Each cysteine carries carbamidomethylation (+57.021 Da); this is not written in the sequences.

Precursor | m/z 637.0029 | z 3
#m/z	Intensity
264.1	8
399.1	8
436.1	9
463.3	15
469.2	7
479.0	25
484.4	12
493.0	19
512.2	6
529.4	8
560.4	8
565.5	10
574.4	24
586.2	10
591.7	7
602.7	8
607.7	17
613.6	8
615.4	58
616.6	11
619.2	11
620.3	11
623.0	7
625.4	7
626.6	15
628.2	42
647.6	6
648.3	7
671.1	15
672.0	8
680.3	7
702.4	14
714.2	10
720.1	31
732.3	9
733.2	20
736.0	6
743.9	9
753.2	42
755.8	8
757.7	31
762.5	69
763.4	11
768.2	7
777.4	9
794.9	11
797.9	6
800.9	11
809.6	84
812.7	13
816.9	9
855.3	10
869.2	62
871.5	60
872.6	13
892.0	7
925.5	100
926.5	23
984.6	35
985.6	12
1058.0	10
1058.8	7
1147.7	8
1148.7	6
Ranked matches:
* TALLKDNDIYFPEELK (very strong, 99%)
Mods: none; Formula: C88H137N19O28; Backbone bonds with an ion: 7 of 15; Protein match: Poly(ribitol-phosphate) beta-N-acetylglucosaminyltransferase TarS (tarS, A0A0H3JPC6); Neutral mass: 1907.987 Da; Order not fixed by the main ion series: T1-A2, K5-D8, P12-K16
Annotated peaks: 463.3 [y(7) 2+], 493.0 [b(9) 2+], 565.5 [b(10)-H2O 2+], 574.4 [b(10) 2+], 615.4 [y(5)], 616.6 [y(5) M+1], 755.8 [y(12) 2+], 762.5 [y(6)], 763.4 [y(6) M+1], 812.7 [y(13) 2+], 869.2 [y(14) 2+], 871.5 [b(8)], 872.6 [b(8) M+1], 925.5 [y(7)], 926.5 [y(7) M+1], 984.6 [b(9)], 985.6 [b(9) M+1], 1147.7 [b(10)], 1148.7 [b(10) M+1]

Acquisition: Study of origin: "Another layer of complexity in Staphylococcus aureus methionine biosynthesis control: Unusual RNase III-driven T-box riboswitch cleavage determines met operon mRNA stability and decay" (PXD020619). Origin (species): Staphylococcus aureus subsp. aureus str. Newman. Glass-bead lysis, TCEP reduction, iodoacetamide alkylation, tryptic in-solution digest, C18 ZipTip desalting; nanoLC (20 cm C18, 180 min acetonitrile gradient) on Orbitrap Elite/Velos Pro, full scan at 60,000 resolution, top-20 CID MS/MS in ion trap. Digest: trypsin. The peptide ions were fragmented by CID. MS2 resolution: low (0.5 m/z tolerance).